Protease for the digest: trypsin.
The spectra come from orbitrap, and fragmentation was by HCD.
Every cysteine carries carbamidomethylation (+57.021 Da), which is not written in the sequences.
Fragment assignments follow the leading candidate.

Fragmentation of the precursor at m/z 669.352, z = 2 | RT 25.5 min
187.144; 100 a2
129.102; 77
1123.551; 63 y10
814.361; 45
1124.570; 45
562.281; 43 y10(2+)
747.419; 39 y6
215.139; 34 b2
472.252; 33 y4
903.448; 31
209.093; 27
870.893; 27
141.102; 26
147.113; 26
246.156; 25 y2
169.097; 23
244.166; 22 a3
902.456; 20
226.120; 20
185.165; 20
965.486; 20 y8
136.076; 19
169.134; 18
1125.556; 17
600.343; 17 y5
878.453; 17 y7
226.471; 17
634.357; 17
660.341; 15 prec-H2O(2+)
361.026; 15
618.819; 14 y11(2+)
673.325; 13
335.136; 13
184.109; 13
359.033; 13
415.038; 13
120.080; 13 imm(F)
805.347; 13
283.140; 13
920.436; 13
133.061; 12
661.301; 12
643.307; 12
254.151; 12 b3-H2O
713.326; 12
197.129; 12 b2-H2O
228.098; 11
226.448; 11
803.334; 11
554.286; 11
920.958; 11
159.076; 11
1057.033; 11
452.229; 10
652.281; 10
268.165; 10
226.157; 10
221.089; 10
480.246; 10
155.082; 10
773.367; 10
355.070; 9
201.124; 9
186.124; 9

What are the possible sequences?
1. TIGTSMFKPEAR (90%)

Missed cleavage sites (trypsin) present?
No, none.

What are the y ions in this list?
y2, y4, y5, y6, y7, y8, y10 and y11.

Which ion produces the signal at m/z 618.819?
The identity of the m/z 618.819 peak is y11(2+): the last 11 residues (IGTSMFKPEAR), charge 2+.